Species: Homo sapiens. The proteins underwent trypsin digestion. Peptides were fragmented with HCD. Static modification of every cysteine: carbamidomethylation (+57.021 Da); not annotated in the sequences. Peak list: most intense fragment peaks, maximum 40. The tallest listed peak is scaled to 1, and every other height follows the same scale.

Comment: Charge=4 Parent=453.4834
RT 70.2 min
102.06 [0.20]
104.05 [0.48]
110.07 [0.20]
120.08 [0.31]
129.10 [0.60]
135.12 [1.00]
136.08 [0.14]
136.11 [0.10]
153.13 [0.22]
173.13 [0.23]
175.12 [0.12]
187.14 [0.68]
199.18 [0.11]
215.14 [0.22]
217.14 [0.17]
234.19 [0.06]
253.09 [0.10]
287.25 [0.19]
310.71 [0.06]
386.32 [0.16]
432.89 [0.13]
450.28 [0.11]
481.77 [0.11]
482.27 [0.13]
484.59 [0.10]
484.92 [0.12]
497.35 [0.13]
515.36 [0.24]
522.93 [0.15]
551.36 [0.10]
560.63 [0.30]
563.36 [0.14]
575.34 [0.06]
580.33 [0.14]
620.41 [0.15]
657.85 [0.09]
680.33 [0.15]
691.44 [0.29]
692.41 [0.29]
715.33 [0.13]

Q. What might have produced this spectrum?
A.
* MLDHEYTTKEIFRK - 0.99

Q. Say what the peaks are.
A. 129.10 (y1-H2O) | 104.05 (imm. M) | 120.08 (imm. F) | 560.63 (y13(3+)) | 692.41 (y5) | 110.07 (imm. H) | 102.06 (imm. E) | 217.14 (a2) | 522.93 (y12(3+)) | 563.36 (y4) | 136.08 (imm. Y) | 484.92 (y11(3+) iso1) | 450.28 (y3) | 484.59 (y11(3+)) | 657.85 (y10(2+))

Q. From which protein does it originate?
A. DNA topoisomerase 1 (TOP1, P11387), residues 263 to 276.

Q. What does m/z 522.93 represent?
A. What appears at m/z 522.93 is y12(3+), namely the last 12 residues (DHEYTTKEIFRK), charge 3+.

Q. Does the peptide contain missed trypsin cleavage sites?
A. 2, C-terminal to K9 and R13.

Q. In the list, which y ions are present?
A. y3, y4, y5, y10, y11, y12 and y13.